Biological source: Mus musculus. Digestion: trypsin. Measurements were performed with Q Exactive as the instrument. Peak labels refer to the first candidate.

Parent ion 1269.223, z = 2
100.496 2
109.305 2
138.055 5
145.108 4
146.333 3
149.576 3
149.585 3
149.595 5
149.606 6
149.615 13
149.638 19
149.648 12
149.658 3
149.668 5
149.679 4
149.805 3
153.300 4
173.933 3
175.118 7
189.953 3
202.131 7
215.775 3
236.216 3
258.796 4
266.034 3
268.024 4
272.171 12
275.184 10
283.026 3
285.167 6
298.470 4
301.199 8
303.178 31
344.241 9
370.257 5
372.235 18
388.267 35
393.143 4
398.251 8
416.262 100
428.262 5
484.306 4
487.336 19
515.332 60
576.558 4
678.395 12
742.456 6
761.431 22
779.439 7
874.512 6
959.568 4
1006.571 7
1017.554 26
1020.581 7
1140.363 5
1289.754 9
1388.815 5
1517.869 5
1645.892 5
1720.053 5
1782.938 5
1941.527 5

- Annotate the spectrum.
  145.108 tag ion
175.118 y1
202.131 b1
272.171 y2
275.184 a2
285.167 b2-18
303.178 b2
370.257 int. K[iTRAQ4plex]P
388.267 a3
398.251 b3-18
416.262 b3
428.262 y4
487.336 a4
515.332 b4
678.395 b5
761.431 b6-18
779.439 b6
874.512 b7-18
1017.554 y9
1020.581 b8
1289.754 y10
1388.815 y11
1517.869 y12

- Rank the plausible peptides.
  [iTRAQ4plex]-GTLVYTLQEVK[iTRAQ4plex]PTLFMGVPR [0.99]

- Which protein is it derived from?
  Long-chain-fatty-acid--CoA ligase ACSBG2 (Acsbg2, Q2XU92), residues 303 to 322.

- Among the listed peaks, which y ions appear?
  y1, y2, y4, y9, y10, y11 and y12.

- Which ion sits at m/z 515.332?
  m/z: 515.332 | Ion: b4 | Description: the first 4 residues (GTLV), charge 1+

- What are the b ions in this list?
  b1, b2, b3, b4, b5, b6 and b8.